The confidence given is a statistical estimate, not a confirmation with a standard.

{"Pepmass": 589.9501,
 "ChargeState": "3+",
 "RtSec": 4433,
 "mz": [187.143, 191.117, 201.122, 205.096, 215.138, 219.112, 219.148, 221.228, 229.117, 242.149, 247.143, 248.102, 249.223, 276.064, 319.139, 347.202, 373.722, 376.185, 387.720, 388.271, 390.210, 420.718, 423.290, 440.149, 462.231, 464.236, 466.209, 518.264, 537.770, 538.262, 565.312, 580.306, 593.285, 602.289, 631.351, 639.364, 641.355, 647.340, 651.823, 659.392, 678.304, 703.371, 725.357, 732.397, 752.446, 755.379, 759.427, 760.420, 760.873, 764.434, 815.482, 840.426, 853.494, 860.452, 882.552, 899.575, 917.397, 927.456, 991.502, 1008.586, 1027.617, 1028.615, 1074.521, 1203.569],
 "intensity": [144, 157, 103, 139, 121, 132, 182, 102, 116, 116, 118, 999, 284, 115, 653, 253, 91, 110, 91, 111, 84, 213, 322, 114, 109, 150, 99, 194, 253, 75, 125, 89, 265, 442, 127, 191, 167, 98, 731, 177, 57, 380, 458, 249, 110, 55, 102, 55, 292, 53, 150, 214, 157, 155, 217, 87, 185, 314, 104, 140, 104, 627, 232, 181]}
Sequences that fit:
#1 (carb)-GFAFVEFSHLQDATR (99%)
Modified residues: carbamylation on the N-terminus; Monoisotopic mass: 1766.8376 Da; Precursor error: -5.2 ppm; Share of listed intensity explained: 57%; Bonds covered: 10 of 14; Order taken from the database: G1-F2, L10-Q11, A13-R15
Fragment ions: internal FA-CO = 191.117, internal VE-CO = 201.122, internal FA = 219.112, internal FV-CO = 219.148, internal VE = 229.117, internal LQ = 242.149, internal FV = 247.143, b(2) = 248.102, b(3) = 319.139, y(3) = 347.202, internal FVE = 376.185, y(7)++ = 420.718, y(4) = 462.231, y(8)++ = 464.236, b(4) = 466.209, y(9)++ = 537.770, y(10)-H2O++ = 593.285, y(10)++ = 602.289, y(11)++ = 651.823, y(6) = 703.371, y(12)++ = 725.357, y(13)++ = 760.873, y(7) = 840.426, y(8) = 927.456, y(9) = 1074.521, y(10) = 1203.569

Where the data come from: Sample source (organism): Homo sapiens. Sample conditions: strain: BT-474; material: cultured breast cancer cells; extract: full proteome, hydrophilic strong anion exchange fractionation; fraction: 13. Proteolytic enzyme: trypsin. Fragmented using HCD.